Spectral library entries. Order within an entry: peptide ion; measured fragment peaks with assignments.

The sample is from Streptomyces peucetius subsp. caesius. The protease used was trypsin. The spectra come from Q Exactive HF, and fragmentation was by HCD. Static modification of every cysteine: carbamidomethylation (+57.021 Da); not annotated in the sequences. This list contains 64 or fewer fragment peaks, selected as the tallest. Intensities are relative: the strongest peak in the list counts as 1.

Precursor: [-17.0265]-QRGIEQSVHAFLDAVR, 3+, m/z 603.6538
129.103 <0.21>; 130.065 <0.13>; 136.076 <0.26>; 143.118 <0.18>; 155.081 <0.17>; 169.134 <0.13>; 174.257 <0.11>; 175.119 <0.66> = y1;
196.386 <0.10>; 201.124 <0.16>; 209.103 <0.25> = int(HA); 249.029 <0.12>; 250.117 <0.18>; 253.195 <0.10>; 281.192 <0.12>; 301.490 <0.13>;
301.524 <0.20>; 311.869 <0.11>; 320.629 <0.11>; 345.226 <0.69> = y3; 460.249 <0.13> = y4; 464.754 <0.27> = y8^2+; 495.759 <0.12>; 509.760 <0.49> = b9^2+;
510.254 <0.16>; 545.271 <0.20> = b10^2+; 567.288 <0.41> = b5; 573.334 <0.25> = y5; 605.315 <0.44>; 695.342 <0.17> = b6; 720.403 <1.00> = y6; 732.861 <0.15> = b13^2+;
764.366 <0.34> = b7-H2O; 778.430 <0.12>; 782.374 <0.43> = b7; 791.441 <0.93> = y7; 792.434 <0.32>; 793.452 <0.17>; 853.452 <0.64> = a8; 881.443 <1.00> = b8;
928.493 <0.57> = y8; 1314.361 <0.12>
Certainty: 99%

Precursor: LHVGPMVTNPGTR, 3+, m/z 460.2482
104.053 <0.06> = imm. M; 110.072 <0.25> = imm. H; 115.087 <0.06>; 120.081 <0.12>; 129.066 <0.07>; 129.103 <0.25> = int(VG-CO); 130.087 <0.22>; 136.076 <0.16>;
143.118 <0.06>; 147.113 <0.19>; 155.082 <0.05> = int(GP); 157.098 <0.07> = int(VG); 158.093 <0.10> = y1-NH3; 166.061 <0.06>; 169.061 <0.11>; 169.097 <0.05>;
175.105 <0.06>; 175.121 <0.25> = y1; 185.092 <0.09>; 186.087 <0.10>; 203.104 <0.07>; 209.140 <0.06> = int(HV-CO); 214.119 <0.06>; 215.103 <0.06>;
215.625 <0.22> = y4^2+; 216.098 <0.09> = int(TN); 223.157 <0.05> = a2; 224.141 <0.15>; 234.124 <0.07>; 237.134 <0.08> = int(HV); 251.151 <0.29> = b2; 255.620 <0.26>;
260.197 <0.09>; 276.168 <0.05> = y2; 280.172 <0.09>; 301.504 <0.08>; 322.151 <0.06>; 331.234 <0.06>; 333.188 <0.15> = y3; 338.143 <0.15>;
345.223 <0.15>; 350.219 <0.21> = b3; 407.241 <0.10> = b4; 413.216 <0.16> = y4-NH3; 430.241 <1.00> = y4; 437.218 <0.07>; 477.235 <0.06>; 494.296 <0.08>;
499.263 <0.07>; 503.321 <0.05>; 544.283 <0.27> = y5; 604.362 <0.12>; 605.356 <0.08>; 606.345 <0.07>; 607.350 <0.07>; 635.333 <0.38> = b6;
645.333 <0.27> = y6; 706.409 <0.06> = a7; 717.448 <0.13>; 734.399 <0.14> = b7; 736.421 <0.16>; 744.402 <0.06> = y7; 817.438 <0.05> = b8-H2O; 822.414 <0.06>
Certainty: 99%

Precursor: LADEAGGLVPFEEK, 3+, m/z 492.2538
110.072 <0.30>; 120.081 <0.15> = imm. F; 129.102 <0.27> = y1-H2O; 130.066 <0.11> = y2-NH3^2+; 130.087 <0.12> = y1-NH3; 131.082 <0.35>; 136.076 <0.15>; 143.118 <0.15>;
147.113 <0.18> = y1; 148.076 <0.12>; 155.082 <0.11>; 157.134 <0.13> = a2; 159.077 <0.09>; 159.092 <0.19>; 166.062 <0.09>; 175.120 <0.20>;
185.130 <0.10> = b2; 193.097 <0.44>; 199.108 <0.07>; 207.124 <0.07>; 217.134 <0.38>; 227.102 <0.10>; 228.135 <0.13> = int(GGL); 231.627 <0.07>;
235.119 <0.21>; 240.135 <0.08>; 245.077 <0.07>; 245.129 <0.36>; 258.146 <0.19> = y2-H2O; 260.197 <0.08>; 271.179 <0.07>; 276.156 <0.22> = y2;
277.119 <0.10>; 277.657 <0.14>; 288.202 <0.12>; 297.121 <0.08>; 299.172 <0.07> = int(AGGL); 300.156 <0.08> = b3; 311.139 <0.07>; 316.115 <0.08> = int(ADE);
325.161 <0.29> = y5^2+; 356.161 <0.18> = int(PFE-H2O); 374.172 <0.29> = int(PFE); 382.210 <0.08>; 387.189 <0.30> = y3-H2O; 405.197 <0.15> = y3; 410.204 <0.13>; 417.247 <0.11>;
428.218 <0.07>; 429.231 <0.08>; 487.328 <0.10>; 503.213 <0.18> = int(PFEE); 552.265 <0.25> = y4; 554.305 <0.26>; 586.283 <0.07> = a7; 596.268 <0.09> = b7-H2O;
600.409 <0.18>; 614.281 <0.19> = b7; 631.321 <0.07> = y5-H2O; 649.320 <1.00> = y5; 660.859 <0.10>; 667.389 <0.21>; 780.470 <0.09>; 1094.608 <0.07>
Certainty: 99%

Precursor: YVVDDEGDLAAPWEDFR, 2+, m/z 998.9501
169.098 <0.04> = int(AP); 169.134 <0.04>; 170.625 <0.04>; 175.119 <0.20> = y1; 197.128 <0.08>; 201.124 <0.07>; 215.104 <0.05> = int(VD); 215.139 <0.11>;
235.144 <0.87> = a2; 243.135 <0.05>; 245.076 <0.04> = int(DE); 246.181 <0.08>; 263.139 <0.56> = b2; 274.142 <0.04>; 296.195 <0.05>; 302.098 <0.07> = int(DEG);
322.187 <0.82> = y2; 330.129 <0.11> = int(VDD); 360.104 <0.05> = int(DDE); 362.207 <0.06> = b3; 365.220 <0.05>; 413.178 <0.05> = int(PWE); 417.123 <0.04> = int(DDEG); 437.212 <0.09> = y3;
442.301 <0.14>; 477.232 <0.04> = b4; 514.140 <0.04>; 528.208 <0.05> = int(PWED); 532.153 <0.08>; 555.382 <0.05>; 631.218 <0.06>; 645.238 <0.06>;
660.314 <0.06>; 752.330 <0.08> = y5; 832.380 <0.04>; 849.216 <0.07>; 849.389 <1.00> = y6; 893.364 <0.06> = b8; 902.410 <0.04> = y7-H2O; 920.424 <0.55> = y7;
939.521 <0.07>; 991.465 <0.50> = y8; 1104.548 <0.29> = y9; 1219.570 <0.10> = y10; 1220.589 <0.05>; 1276.601 <0.28> = y11; 1388.624 <0.05> = y12-NH3; 1401.667 <0.04>;
1405.631 <0.11> = y12; 1418.584 <0.06>; 1520.651 <0.11> = y13; 1635.709 <0.24> = y14; 1732.863 <0.04>; 1734.753 <0.13> = y15; 1736.820 <0.05>
Certainty: 99%

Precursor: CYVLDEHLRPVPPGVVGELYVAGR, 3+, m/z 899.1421
201.123 <0.07>; 205.097 <0.06>; 232.140 <0.05> = y2; 233.092 <0.11>; 254.151 <0.07> = int(PGV); 278.115 <0.04>; 279.080 <0.06>; 296.107 <1.00> = a2;
301.501 <0.08>; 303.176 <0.06> = y3; 323.207 <0.08>; 324.101 <0.61> = b2; 351.202 <0.07> = int(VPPG); 395.174 <0.10> = a3; 402.247 <0.08> = y4; 423.170 <0.53> = b3;
427.232 <0.04>; 450.275 <0.05>; 513.802 <0.04>; 565.309 <0.12> = y5; 566.303 <0.05>; 593.788 <0.06> = b9^2+; 594.288 <0.08> = b9^2+ M+1; 608.835 <0.05> = y12^2+;
657.367 <0.63> = y13^2+; 677.858 <0.04>; 678.393 <0.16> = y6; 691.842 <0.11> = b11^2+; 833.478 <0.09> = y16^2+; 833.974 <0.12> = y16^2+ M+1; 864.458 <0.34> = y8; 866.944 <0.05> = b15^2+;
890.016 <0.11> = y17^2+; 932.520 <0.04>; 958.549 <0.29> = y18^2+; 959.038 <0.20>; 960.525 <0.08>; 963.527 <0.28> = y9; 964.517 <0.12>; 1009.514 <0.07> = b18^2+;
1014.530 <0.05>; 1023.067 <0.23> = y19^2+; 1026.596 <0.18>; 1027.573 <0.11>; 1030.474 <0.04> = b8; 1059.582 <0.07>; 1062.595 <0.05> = y10; 1080.583 <0.25> = y20^2+;
1119.610 <0.08> = y11; 1137.130 <0.39> = y21^2+; 1138.106 <0.13>; 1156.612 <0.05>; 1186.662 <0.29> = y22^2+; 1216.669 <0.28> = y12; 1226.652 <0.05>; 1305.651 <0.06>;
1313.728 <0.30> = y13; 1314.704 <0.18>; 1354.708 <0.19>; 1365.656 <0.07> = b11-NH3; 1371.654 <0.05>; 1382.693 <0.30> = b11; 1383.677 <0.18>; 1509.836 <0.12> = y15
Certainty: 99%